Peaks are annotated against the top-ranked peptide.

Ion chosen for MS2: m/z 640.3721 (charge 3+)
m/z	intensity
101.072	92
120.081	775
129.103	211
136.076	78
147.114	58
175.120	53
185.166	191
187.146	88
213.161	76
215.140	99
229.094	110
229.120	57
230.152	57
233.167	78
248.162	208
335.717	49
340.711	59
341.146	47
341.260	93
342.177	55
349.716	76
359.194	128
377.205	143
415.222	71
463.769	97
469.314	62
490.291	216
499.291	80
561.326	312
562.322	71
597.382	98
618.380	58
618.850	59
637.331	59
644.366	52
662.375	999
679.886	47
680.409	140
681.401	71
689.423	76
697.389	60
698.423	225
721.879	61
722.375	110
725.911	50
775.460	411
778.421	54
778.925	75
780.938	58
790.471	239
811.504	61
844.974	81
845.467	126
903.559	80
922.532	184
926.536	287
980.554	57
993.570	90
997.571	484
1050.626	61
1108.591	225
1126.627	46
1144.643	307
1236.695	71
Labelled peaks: {"147.114": "y1", "248.162": "y2", "377.205": "y3", "490.291": "y4", "561.326": "y5", "662.375": "y6", "775.460": "y7", "922.532": "y8", "993.570": "y9", "1108.591": "y10", "341.260": "b3", "469.314": "b4", "597.382": "b5", "698.423": "b6", "349.716": "b6²⁺", "811.504": "b7", "926.536": "b8", "463.769": "b8²⁺", "997.571": "b9", "499.291": "b9²⁺", "1144.643": "b10", "679.886": "b12²⁺", "129.103": "y1-H2O", "230.152": "y2-H2O", "359.194": "y3-H2O", "644.366": "y6-H2O", "680.409": "b6-H2O", "681.401": "b6-NH3", "340.711": "b6-H2O²⁺", "980.554": "b9-NH3", "1126.627": "b10-H2O", "185.166": "internal LV-CO", "187.146": "internal TI-CO", "213.161": "internal LV", "215.140": "internal TI", "229.120": "internal ID", "415.222": "internal TAIE", "101.072": "Q immonium", "120.081": "F immonium"}
Proposed sequence: KLVQQTIDAFITAIETK
ID confidence: 99%
Runners-up: n/a
Modified residues: none
Chemical formula: C87H147N21O27
Calculated mass: 1918.0775 Da
Explained intensity: 79%
Bond coverage: 14 of 16
Protein: HD domain/sensory box protein (DVU_1020, Q72DA9)
Position in protein: 504-520
Neutral mass: 1918.094 Da
Order not shown by the fragments: K1-V3

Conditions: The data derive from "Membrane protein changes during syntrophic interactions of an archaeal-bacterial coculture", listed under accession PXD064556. Organisms in this study: Nitratidesulfovibrio vulgaris str. Hildenborough and Methanococcus maripaludis S2. Sample conditions: material: whole cells; medium: CCMA medium, anaerobic, 37 °C; time: stationary phase. Proteins were proteolysed with trypsin. Tandem mass spectra were obtained on Orbitrap Exploris 480 by means of HCD fragmentation.